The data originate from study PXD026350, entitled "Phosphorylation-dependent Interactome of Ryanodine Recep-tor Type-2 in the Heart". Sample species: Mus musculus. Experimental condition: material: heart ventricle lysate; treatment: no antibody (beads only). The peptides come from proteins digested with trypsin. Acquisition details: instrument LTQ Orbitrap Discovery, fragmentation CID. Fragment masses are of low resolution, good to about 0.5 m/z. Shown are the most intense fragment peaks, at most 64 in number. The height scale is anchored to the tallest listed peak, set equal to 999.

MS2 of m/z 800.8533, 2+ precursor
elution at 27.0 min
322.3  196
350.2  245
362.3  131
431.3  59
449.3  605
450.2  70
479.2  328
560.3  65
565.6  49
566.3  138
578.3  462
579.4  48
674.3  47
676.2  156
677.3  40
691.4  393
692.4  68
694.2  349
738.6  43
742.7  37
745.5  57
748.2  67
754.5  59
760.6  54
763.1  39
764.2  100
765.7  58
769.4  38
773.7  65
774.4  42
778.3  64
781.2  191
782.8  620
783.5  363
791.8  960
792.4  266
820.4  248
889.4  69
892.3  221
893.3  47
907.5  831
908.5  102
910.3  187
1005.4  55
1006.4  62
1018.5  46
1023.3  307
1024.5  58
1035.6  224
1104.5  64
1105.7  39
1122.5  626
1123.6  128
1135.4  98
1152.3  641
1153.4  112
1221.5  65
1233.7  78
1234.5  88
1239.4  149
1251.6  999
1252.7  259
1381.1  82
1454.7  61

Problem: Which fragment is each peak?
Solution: 362.3 (y3) | 449.3 (y4) | 578.3 (y5) | 691.4 (y6) | 820.4 (y7) | 907.5 (y8) | 1035.6 (y9) | 1122.5 (y10) | 1251.6 (y11) | 350.2 (b2) | 479.2 (b3) | 566.3 (b4) | 694.2 (b5) | 781.2 (b6) | 910.3 (b7) | 1023.3 (b8) | 1152.3 (b9) | 1239.4 (b10) | 1454.7 (b12) | 431.3 (y4-H2O) | 560.3 (y5-H2O) | 674.3 (y6-NH3) | 889.4 (y8-H2O) | 1018.5 (y9-NH3) | 1104.5 (y10-H2O) | 1233.7 (y11-H2O) | 1234.5 (y11-NH3) | 676.2 (b5-H2O) | 763.1 (b6-H2O) | 764.2 (b6-NH3) | 892.3 (b7-H2O) | 1005.4 (b8-H2O) | 1006.4 (b8-NH3) | 1135.4 (b9-NH3) | 1221.5 (b10-H2O) | 322.3 (a2) | 791.8 (precursor-H2O++) | 450.2 (y4 M+1) | 579.4 (y5 M+1) | 692.4 (y6 M+1) | 908.5 (y8 M+1) | 1024.5 (b8 M+1) | 1123.6 (y10 M+1) | 1153.4 (b9 M+1) | 1252.7 (y11 M+1)

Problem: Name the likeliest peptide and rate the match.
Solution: (+57.02)-YEESQSELESSQK 0.85

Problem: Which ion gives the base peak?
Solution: You are looking at y11 at m/z 1251.6, which corresponds to the last 11 residues (ESQSELESSQK), charge 1+.